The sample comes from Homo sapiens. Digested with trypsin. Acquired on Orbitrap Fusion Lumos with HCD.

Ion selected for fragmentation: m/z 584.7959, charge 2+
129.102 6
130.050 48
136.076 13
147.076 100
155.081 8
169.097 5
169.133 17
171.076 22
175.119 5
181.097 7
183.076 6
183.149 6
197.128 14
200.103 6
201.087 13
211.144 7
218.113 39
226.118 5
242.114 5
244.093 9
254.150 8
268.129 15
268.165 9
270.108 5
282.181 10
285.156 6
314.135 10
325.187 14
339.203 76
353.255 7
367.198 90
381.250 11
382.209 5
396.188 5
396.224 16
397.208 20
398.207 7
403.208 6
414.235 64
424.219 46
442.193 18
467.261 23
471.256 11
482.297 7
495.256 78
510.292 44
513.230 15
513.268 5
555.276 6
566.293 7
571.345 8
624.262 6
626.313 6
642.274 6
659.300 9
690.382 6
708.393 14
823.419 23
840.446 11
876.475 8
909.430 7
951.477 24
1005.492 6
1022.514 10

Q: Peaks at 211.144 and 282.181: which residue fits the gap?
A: The observed gap, 71.037, agrees with the residue mass of alanine (A), 71.037.

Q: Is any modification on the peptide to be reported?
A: No, there is none to report.

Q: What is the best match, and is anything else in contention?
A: LPAVEPTDQAQ
Estimated probability: 0.99

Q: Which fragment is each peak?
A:
y1-NH3 130.050
y1 147.076
a2 183.149
y2-H2O 200.103
y2-NH3 201.087
b2 211.144
y2 218.113
internal PAV 268.165
b3 282.181
internal PTD 314.135
a4 353.255
b4 381.250
internal PAVE 397.208
internal PTDQ 442.193
a5 482.297
b5 510.292
internal PTDQA 513.230
y6-NH3 642.274
y6 659.300
b7-H2O 690.382
b7 708.393
b8 823.419
b9 951.477
b10-NH3 1005.492
b10 1022.514

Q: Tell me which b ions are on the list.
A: b2, b3, b4, b5, b7, b8, b9 and b10.

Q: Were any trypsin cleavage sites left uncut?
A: None.